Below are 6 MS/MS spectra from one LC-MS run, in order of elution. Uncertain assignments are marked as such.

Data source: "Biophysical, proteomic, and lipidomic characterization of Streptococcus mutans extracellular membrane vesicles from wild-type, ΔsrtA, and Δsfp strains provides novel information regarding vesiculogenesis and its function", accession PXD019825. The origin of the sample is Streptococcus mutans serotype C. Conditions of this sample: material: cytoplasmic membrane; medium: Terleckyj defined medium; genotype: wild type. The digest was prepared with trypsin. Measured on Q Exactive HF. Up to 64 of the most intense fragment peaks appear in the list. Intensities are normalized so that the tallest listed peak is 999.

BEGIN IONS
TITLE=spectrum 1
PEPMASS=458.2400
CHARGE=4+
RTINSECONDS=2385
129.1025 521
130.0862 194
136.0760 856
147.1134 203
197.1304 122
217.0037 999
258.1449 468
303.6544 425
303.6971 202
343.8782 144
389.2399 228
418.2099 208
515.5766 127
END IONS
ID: KGYSLNDRVGTSYLEK (confidence 60%)
Ion assignments: 147.1134 -> y1 | 389.2399 -> y3 | 129.1025 -> y1-H2O | 130.0862 -> y1-NH3 | 258.1449 -> y2-H2O | 418.2099 -> b4-H2O | 136.0760 -> Imm-Y

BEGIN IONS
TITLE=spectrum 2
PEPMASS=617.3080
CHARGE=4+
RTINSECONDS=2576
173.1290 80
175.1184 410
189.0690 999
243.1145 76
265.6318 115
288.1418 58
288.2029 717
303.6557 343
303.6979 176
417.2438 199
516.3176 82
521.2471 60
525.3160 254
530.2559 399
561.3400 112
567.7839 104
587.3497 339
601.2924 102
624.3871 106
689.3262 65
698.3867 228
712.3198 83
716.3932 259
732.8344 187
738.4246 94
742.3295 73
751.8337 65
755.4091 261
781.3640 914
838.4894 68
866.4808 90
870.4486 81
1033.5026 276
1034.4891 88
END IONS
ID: unknown

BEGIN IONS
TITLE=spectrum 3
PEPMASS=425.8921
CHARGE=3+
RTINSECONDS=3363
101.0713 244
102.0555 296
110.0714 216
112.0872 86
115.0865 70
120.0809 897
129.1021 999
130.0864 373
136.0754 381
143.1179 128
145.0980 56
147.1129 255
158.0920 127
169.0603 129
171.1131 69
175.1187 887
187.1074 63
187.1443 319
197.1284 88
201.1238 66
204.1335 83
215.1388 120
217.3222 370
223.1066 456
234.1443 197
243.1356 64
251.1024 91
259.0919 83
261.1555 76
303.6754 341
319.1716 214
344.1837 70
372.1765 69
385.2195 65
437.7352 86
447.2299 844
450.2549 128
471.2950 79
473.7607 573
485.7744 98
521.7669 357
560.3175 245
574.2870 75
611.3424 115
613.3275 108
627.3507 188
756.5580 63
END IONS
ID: TLEELEIGASGR selected as M+1 (confidence 90%)
Ion assignments: 175.1187 -> y1 | 319.1716 -> y3 | 447.2299 -> y5 | 560.3175 -> y6 | 215.1388 -> b2 | 344.1837 -> b3 | 158.0920 -> y1-NH3 | 521.7669 -> y10-H2O++ | 197.1284 -> b2-H2O | 187.1443 -> a2 | 372.1765 -> int. LEE | 102.0555 -> Imm-E | 112.0872 -> Imm-R-NH3

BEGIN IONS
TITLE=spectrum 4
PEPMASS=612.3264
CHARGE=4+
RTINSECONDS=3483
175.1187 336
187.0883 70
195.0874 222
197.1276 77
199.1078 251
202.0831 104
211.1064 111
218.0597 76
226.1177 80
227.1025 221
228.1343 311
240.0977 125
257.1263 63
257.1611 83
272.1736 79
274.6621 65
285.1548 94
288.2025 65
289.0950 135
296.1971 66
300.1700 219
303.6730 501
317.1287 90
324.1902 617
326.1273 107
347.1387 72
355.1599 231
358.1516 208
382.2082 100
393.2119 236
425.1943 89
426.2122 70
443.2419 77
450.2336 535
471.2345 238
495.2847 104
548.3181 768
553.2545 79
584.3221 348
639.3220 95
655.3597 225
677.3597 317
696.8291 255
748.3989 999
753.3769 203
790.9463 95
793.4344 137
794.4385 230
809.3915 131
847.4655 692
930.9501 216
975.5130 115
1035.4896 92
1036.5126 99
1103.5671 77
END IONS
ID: none found

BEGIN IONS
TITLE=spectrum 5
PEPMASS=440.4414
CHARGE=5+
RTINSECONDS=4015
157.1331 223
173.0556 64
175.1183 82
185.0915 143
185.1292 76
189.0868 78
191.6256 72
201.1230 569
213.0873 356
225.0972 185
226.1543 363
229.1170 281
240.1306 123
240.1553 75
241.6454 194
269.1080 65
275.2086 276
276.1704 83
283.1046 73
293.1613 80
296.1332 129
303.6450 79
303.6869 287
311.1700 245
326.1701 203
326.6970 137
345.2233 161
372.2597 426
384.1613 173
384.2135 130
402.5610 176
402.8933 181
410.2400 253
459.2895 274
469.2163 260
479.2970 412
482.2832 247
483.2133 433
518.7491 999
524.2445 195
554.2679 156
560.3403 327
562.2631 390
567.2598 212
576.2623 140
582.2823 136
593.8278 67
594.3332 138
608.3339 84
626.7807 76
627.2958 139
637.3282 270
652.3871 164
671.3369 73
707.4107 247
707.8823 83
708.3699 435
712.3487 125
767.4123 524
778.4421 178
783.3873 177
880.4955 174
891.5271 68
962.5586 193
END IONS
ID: no reliable match

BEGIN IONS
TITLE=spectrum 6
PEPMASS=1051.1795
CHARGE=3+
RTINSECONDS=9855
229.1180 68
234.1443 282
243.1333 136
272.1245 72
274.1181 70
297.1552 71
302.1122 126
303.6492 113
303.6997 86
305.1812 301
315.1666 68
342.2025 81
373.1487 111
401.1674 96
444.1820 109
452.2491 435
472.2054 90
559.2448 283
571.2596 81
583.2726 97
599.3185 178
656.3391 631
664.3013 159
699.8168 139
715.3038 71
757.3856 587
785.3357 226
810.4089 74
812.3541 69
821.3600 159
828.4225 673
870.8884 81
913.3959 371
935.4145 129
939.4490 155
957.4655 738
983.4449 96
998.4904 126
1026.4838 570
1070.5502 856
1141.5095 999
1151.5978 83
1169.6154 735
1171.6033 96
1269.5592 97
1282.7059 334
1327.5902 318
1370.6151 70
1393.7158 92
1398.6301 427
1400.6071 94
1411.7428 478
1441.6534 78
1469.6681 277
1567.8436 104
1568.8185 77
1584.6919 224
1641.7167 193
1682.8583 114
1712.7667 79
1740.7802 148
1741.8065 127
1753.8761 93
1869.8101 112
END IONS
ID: unidentified